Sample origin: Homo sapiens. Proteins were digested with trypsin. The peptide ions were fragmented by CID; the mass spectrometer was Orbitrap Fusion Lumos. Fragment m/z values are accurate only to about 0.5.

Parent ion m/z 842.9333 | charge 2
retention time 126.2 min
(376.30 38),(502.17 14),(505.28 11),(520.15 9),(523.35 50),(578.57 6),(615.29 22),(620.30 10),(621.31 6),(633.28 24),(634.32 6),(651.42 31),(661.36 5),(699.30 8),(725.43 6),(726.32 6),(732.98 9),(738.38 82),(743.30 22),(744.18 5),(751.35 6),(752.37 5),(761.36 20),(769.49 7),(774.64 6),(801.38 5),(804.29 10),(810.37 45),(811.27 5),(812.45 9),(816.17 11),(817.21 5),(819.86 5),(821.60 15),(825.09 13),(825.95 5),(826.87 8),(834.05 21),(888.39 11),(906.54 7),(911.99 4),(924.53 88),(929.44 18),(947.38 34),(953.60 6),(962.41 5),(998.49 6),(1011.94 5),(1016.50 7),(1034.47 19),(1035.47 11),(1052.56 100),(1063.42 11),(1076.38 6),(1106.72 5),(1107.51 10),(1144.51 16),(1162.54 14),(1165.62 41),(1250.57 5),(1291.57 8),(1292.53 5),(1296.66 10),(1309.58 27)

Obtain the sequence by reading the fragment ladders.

The 2+ precursor ion, m/z 842.9333, has neutral mass 1683.852 Da.

y ladder as read from the C-terminus, with water plus a proton (19.018) as the base:
y1 376.30: +357.28 = K(+229.16)
y2 523.35: +147.05 = F
y3 651.42: +128.07 = Q
y4 738.38: +86.96 = S
y5 924.53: +186.15 = W
y6 1052.56: +128.03 = Q
y7 1165.62: +113.06 = L/I
y8 1296.66: +131.04 = M
From the last y ion to the intact peptide (MH+): 388.20 = a stretch that the mass alone does not identify

The b series is read from the N-terminus and starts from a proton (1.007):
b? 520.15: +519.14 = a stretch that the mass alone does not identify
b? 633.28: +113.13 = L/I
b? 761.36: +128.08 = Q
b? 947.38: +186.02 = W
b? 1034.47: +87.09 = S
b? 1162.54: +128.07 = Q
b? 1309.58: +147.04 = F
Gap between the last b ion and the whole peptide (MH+, less water): 357.27 = K(+229.16)

Reading, N- to C-terminus: {388.20}MLQWSQFK(tmt) (unresolved stretches are given as masses). I and L are not distinguished.

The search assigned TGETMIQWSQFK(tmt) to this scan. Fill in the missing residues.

TGET weighs 388.159, for the gap of 388.20.
Whole peptide: calculated 1683.849 Da, measured 1683.852.

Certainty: 99%
Labelled peaks:
376.30	y1+
523.35	y2+
651.42	y3+
738.38	y4+
924.53	y5+
1052.56	y6+
1165.62	y7+
1296.66	y8+
699.30	y9++
520.15	b5+
633.28	b6+
761.36	b7+
947.38	b8+
1034.47	b9+
1162.54	b10+
1309.58	b11+
505.28	y2-H2O+
906.54	y5-H2O+
502.17	b5-H2O+
615.29	b6-H2O+
743.30	b7-H2O+
929.44	b8-H2O+
1016.50	b9-H2O+
1144.51	b10-H2O+
1291.57	b11-H2O+
834.05	precursor-H2O++
744.18	b7-H2O+ isotope
1035.47	b9+ isotope